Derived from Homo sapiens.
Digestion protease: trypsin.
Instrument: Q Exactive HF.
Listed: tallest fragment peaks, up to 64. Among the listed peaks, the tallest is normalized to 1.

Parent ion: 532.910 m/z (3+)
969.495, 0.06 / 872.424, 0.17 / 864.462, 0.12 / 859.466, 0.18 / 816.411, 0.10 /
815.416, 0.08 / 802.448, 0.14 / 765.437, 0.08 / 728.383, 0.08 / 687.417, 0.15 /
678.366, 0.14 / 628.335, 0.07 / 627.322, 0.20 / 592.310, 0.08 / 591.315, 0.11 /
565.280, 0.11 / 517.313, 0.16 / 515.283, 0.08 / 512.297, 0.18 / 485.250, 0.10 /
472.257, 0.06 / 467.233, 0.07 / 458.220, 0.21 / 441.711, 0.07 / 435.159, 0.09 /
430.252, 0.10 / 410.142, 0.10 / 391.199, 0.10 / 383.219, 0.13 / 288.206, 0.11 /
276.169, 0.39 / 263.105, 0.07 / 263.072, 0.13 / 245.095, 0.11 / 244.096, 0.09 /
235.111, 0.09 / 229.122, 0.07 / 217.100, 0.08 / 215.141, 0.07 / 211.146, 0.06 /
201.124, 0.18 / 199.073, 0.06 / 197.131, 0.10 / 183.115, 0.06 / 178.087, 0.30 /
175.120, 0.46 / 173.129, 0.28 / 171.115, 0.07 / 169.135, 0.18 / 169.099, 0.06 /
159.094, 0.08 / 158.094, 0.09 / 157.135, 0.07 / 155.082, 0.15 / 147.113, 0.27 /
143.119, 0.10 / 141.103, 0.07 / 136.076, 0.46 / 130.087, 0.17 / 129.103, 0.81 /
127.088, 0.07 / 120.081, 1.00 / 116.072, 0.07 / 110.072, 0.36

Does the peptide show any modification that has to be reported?
Yes. Modification entry: oxidation on M1 and deamidation on N10.

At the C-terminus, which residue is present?
It is arginine (R).

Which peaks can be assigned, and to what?
175.120	y1+ +R
512.297	y4+ +SLH
627.322	y5+ +N(+0.98)
728.383	y6+ +T
815.416	y7+ +S
872.424	y8+ +G
969.495	y9+ +P
485.250	y9++
263.072	b2+ +M(+15.99)D
410.142	b3+ +F
158.094	y1-NH3+
199.073	b2-CH4SO+
110.072	immonium H
120.081	immonium F

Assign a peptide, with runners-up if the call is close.
#1 M(+15.99)DFAFPGSTN(+0.98)SLHR: 98%

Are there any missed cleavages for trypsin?
Missed sites: 0.